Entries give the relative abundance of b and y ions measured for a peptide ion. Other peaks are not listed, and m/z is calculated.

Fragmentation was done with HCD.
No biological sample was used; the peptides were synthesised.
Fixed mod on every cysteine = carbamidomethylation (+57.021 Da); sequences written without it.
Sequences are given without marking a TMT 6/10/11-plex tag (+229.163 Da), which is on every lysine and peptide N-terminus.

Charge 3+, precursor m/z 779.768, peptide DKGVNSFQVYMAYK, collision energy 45
345.197 61 b1
351.731 10 b2(2+)
376.276 100 y1
380.242 24 b3(2+)
429.776 33 b4(2+)
486.798 96 b5(2+)
530.314 74 b6(2+)
539.339 61 y2
603.848 31 b7(2+)
610.376 50 y3
667.877 40 b8(2+)
702.455 8 b2
717.411 4 b9(2+)
741.417 23 y4
759.477 14 b3
858.545 8 b4
904.480 15 y5
972.588 11 b5
1003.548 4 y6
1059.620 6 b6
1206.688 6 b7
1334.747 2 b8

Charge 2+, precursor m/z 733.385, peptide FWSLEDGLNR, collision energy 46
175.119 58 y1
289.162 8 y2
377.239 58 b1
402.246 3 y3
459.267 100 y4
563.318 23 b2
574.294 10 y5
650.350 38 b3
703.337 3 y6
763.434 10 b4
816.421 2 y7
892.477 4 b5
903.453 4 y8
1007.504 8 b6
1064.525 4 b7
1089.532 3 y9

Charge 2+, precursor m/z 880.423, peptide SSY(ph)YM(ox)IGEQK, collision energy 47
317.202 56 b1
376.276 100 y1
404.234 58 b2
504.334 30 y2
633.377 8 y3
647.264 22 b3
690.398 27 y4
803.482 7 y5
810.327 20 b4

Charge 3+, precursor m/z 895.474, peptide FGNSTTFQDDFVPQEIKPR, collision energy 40
175.119 9 y1
272.172 13 y2
371.760 5 y4(2+)
377.239 9 b1
434.260 6 b2
436.282 1 y5(2+)
500.311 2 y6(2+)
548.303 17 b3
548.837 39 y7(2+)
598.372 3 y8(2+)
629.430 6 y3
635.335 18 b4
671.906 1 y9(2+)
729.419 1 y10(2+)
736.383 26 b5
742.514 14 y4
837.430 42 b6
871.556 7 y5
984.499 16 b7
999.615 7 y6
1096.668 100 y7
1112.557 5 b8
1195.736 7 y8
1227.584 8 b9
1342.611 23 b10
1457.831 4 y10
1489.680 3 b11
1572.858 3 y11
1588.748 1 b12

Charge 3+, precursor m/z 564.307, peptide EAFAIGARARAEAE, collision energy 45
148.060 29 y1
219.098 10 y2
359.213 25 b1
430.250 70 b2
465.741 3 y9(2+)
522.283 5 y10(2+)
523.303 8 b8(2+)
557.802 7 y11(2+)
558.822 3 b9(2+)
575.278 6 y5
577.318 100 b3
631.336 7 y12(2+)
646.315 13 y6
648.355 88 b4
666.855 23 y13(2+)
761.440 7 b5
818.461 7 b6
889.498 2 b7
930.475 2 y9
1043.559 2 y10

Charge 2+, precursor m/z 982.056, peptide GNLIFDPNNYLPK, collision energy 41
287.192 9 b1
376.276 18 y1
401.235 40 b2
473.328 100 y2
514.319 51 b3
586.413 8 y3
627.403 33 b4
749.476 2 y4
774.471 10 b5
889.498 42 b6
1074.615 3 y7
1100.594 1 b8
1214.637 2 b9

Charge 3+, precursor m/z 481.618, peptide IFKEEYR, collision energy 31
175.119 14 y1
338.182 53 y2
343.254 4 b1
424.294 6 b3(2+)
467.225 5 y3
477.266 1 y5(2+)
488.815 19 b4(2+)
550.801 11 y6(2+)
553.337 100 b5(2+)
596.267 1 y4
634.868 18 b6(2+)

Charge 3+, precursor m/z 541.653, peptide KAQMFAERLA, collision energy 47
203.139 8 y2
294.218 26 b1(2+)
329.736 19 b2(2+)
359.240 27 y3
393.766 100 b3(2+)
459.286 63 b4(2+)
488.283 7 y4
532.820 36 b5(2+)
559.320 11 y5
568.339 15 b6(2+)
587.428 14 b1
632.860 12 b7(2+)
706.388 10 y6
786.524 6 b3
837.429 9 y7
965.487 6 y8
1036.524 9 y9

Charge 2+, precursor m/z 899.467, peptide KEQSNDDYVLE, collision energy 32
148.060 2 y1
261.145 4 y2
523.306 2 b5(2+)
580.819 14 b6(2+)
587.428 2 b1
638.333 100 b7(2+)
716.471 1 b2
719.864 54 b8(2+)
769.399 25 b9(2+)
825.941 5 b10(2+)
1275.658 4 b7
1438.721 2 b8

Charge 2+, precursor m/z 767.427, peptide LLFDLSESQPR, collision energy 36
175.119 26 y1
272.172 27 y2
343.254 87 b1
400.230 6 y3
456.338 49 b2
487.262 45 y4
603.407 18 b3
616.305 5 y5
703.337 16 y6
718.434 91 b4
816.421 100 y7
831.518 28 b5
918.550 22 b6
931.448 27 y8
1047.592 24 b7
1078.516 49 y9
1134.624 17 b8
1191.600 69 y10
1262.683 13 b9
1359.736 13 b10

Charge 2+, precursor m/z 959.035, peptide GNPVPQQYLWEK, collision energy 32
287.192 11 b1
376.276 34 y1
401.235 54 b2
498.287 27 b3
505.318 21 y2
597.356 100 b4
660.861 9 y8(2+)
691.398 31 y3
710.395 1 y9(2+)
758.922 1 y10(2+)
804.482 16 y4
822.467 7 b6
967.545 14 y5
1095.604 9 y6
1113.589 8 b8
1223.662 3 y7
1226.673 11 b9
1320.715 93 y8
1412.752 3 b10
1419.783 3 y9
1516.836 16 y10
1541.795 6 b11
1630.879 2 y11

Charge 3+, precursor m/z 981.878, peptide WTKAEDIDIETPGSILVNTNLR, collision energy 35
175.119 7 y1
288.203 1 y2
402.246 2 y3
416.250 4 b1
437.781 2 b3(2+)
503.294 3 y4
517.297 2 b2
537.821 10 b5(2+)
592.343 4 y11(2+)
595.335 58 b6(2+)
617.337 7 y5
651.877 8 b7(2+)
709.390 100 b8(2+)
716.405 10 y6
765.932 20 b9(2+)
821.444 3 y15(2+)
829.489 14 y7
830.453 44 b10(2+)
880.977 21 b11(2+)
942.573 7 y8
958.014 2 b13(2+)
1001.530 4 b14(2+)
1029.605 6 y9
1035.539 2 y19(2+)
1074.635 3 b5
1086.627 12 y10
1114.614 2 b16(2+)
1183.679 66 y11
1189.662 7 b6
1264.692 3 y21(2+)
1284.727 15 y12
1385.257 3 b21(2+)
1413.770 12 y13
1417.773 6 b8
1526.854 8 y14
1641.881 3 y15
1659.899 2 b10
1754.965 3 y16